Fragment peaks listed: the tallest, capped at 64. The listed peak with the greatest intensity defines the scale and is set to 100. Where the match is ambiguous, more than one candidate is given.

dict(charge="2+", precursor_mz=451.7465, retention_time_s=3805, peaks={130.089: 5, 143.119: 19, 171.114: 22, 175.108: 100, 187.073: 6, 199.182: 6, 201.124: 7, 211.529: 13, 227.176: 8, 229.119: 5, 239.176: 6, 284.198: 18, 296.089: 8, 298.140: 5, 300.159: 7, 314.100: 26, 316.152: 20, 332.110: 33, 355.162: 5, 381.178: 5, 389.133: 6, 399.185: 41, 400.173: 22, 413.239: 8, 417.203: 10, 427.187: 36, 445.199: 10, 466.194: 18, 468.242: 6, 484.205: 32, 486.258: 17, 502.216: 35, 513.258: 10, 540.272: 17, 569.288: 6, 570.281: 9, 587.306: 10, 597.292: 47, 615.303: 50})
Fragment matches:
- y2, 175.11
- b3, 332.11
- b4, 445.20
- b6, 615.30
- b3-H2O, 314.10
- b4-H2O, 427.19
- b5-H2O, 540.27
- b6-H2O, 597.29
- a6, 587.31
- LG-CO internal, 143.12
- LG internal, 171.11
- IL-CO internal, 199.18
- DI-CO internal, 201.12
- IL internal, 227.18
- DI internal, 229.12
- ILG internal, 284.20
- SDI-H2O internal, 298.14
- SDI internal, 316.15
Proposed sequence: ESDILGIVG - probable, 95%
Modifications: none; Elemental formula: C39H67N9O15; Theoretical neutral mass: 901.4757 Da; Cleavages seen: 4 of 8; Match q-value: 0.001; Protein match: Co-chaperonin GroES (groES, P0CB34); Location: 90-98; Organism: Brucella abortus; Precursor neutral mass: 901.478 Da; Order taken from the database: E1-D3, L5-G6, V8-G9

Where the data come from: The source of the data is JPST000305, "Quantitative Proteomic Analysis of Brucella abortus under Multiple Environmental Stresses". Organism(s): Brucella abortus. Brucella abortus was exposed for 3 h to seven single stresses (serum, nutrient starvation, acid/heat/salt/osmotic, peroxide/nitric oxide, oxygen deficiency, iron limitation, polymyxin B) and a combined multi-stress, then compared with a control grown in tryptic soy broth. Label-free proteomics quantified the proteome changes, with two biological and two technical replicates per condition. Experimental condition: strain: 104-M; material: cells. Proteins were digested with trypsin. The mass spectrometer used for acquisition was Q Exactive.